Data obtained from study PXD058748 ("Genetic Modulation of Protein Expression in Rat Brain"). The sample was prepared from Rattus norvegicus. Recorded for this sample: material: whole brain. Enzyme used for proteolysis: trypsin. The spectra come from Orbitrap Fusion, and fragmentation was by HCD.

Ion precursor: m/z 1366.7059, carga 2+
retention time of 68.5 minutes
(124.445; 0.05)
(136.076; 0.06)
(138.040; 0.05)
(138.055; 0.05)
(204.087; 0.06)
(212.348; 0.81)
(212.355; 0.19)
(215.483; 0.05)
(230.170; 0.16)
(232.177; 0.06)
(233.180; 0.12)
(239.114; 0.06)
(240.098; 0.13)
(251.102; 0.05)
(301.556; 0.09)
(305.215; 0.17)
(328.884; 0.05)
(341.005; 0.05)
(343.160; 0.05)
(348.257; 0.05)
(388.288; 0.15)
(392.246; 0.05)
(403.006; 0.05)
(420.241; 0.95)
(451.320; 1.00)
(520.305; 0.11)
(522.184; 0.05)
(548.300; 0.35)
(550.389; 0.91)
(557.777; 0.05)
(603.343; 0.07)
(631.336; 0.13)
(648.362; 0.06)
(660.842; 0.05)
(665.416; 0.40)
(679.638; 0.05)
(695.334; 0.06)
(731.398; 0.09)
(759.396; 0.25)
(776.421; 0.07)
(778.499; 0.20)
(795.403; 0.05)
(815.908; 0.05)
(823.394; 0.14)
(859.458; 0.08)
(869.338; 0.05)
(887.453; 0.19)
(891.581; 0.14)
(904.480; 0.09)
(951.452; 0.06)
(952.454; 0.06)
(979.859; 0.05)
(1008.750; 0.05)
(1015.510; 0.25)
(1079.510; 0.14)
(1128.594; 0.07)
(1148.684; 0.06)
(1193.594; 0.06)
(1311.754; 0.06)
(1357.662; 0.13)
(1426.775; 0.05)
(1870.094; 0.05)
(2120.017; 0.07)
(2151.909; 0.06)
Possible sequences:
1. (+304.21)-DQM(+15.99)QQQLNDYEQLLDVK(+304.21) (confident, 99%)
Modifications: a TMTpro tag on the N-terminus, oxidation on M3 and a TMTpro tag on K17; Mass error: -0.4 ppm; Share of listed intensity explained: 65%; Order not shown by the fragments: L7-N8, E11-Q12
Marked peaks:
  451.320 y1
  550.389 y2
  665.416 y3
  778.499 y4
  891.581 y5
  1148.684 y7
  1311.754 y8
  1426.775 y9
  420.241 b1
  548.300 b2
  695.334 b3
  823.394 b4
  951.452 b5
  1079.510 b6
  631.336 b3-CH4SO
  759.396 b4-CH4SO
  887.453 b5-CH4SO
  1015.510 b6-CH4SO
  1128.594 b7-CH4SO
  1357.662 b9-CH4SO
  392.246 a1
  520.305 a2
  795.403 a4
  343.160 internal LND
  522.184 internal NDYE
  136.076 immonium Y
  305.215 intact tag
  952.454 b5 M+1